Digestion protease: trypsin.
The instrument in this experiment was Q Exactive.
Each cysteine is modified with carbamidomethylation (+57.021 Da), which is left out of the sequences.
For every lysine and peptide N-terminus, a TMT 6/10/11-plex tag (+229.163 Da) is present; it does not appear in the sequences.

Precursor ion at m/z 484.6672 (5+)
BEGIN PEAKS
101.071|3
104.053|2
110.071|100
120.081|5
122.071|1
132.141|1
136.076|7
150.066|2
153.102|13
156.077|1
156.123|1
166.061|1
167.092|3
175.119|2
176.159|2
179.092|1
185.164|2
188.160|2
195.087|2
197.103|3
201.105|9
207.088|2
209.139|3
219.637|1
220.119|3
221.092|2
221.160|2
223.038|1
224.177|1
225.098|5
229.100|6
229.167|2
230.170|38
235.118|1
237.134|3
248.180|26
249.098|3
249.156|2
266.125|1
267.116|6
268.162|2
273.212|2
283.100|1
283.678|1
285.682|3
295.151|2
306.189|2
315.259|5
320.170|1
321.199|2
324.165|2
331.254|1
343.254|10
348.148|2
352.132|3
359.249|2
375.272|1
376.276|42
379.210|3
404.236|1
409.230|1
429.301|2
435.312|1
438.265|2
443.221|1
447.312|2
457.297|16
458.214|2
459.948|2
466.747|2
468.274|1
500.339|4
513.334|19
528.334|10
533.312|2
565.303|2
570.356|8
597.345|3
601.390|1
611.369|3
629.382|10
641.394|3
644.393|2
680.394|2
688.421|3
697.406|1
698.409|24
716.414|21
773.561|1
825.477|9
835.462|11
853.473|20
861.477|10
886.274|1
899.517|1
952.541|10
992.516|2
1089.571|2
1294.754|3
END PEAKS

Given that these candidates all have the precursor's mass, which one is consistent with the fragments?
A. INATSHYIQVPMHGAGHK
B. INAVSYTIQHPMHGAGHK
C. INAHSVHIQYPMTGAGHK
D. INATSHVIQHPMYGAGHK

Chosen: D (INATSHVIQHPMYGAGHK).

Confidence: 0.99
Fragment annotation: y1 (376.28), y2 (513.33), y3 (570.36), y3++ (285.68), y4 (641.39), y4++ (321.20), y5 (698.41), y6 (861.48), y7 (992.52), y8 (1089.57), b1 (343.25), b2 (457.30), b3 (528.33), b4 (629.38), b5 (716.41), b6 (853.47), b7 (952.54), b8++ (533.31), b9++ (597.35), y1-NH3 (359.25), b4-H2O (611.37), b6-H2O (835.46), a1 (315.26), a2 (429.30), a3 (500.34), a4 (601.39), a5 (688.42), a6 (825.48), int. GH-CO (167.09), int. GH (195.09), int. SH-CO (197.10), int. PM-CO (201.11), int. SH-H2O (207.09), int. HV-CO (209.14), int. YG (221.09), int. SH (225.10), int. PM (229.10), int. HP (235.12), int. HV (237.13), int. QH (266.13), int. SHV (324.17), int. MYG (352.13), int. IQH (379.21), imm(Q) (101.07), imm(M) (104.05), imm(H) (110.07), imm(Y) (136.08), tag ion (230.17)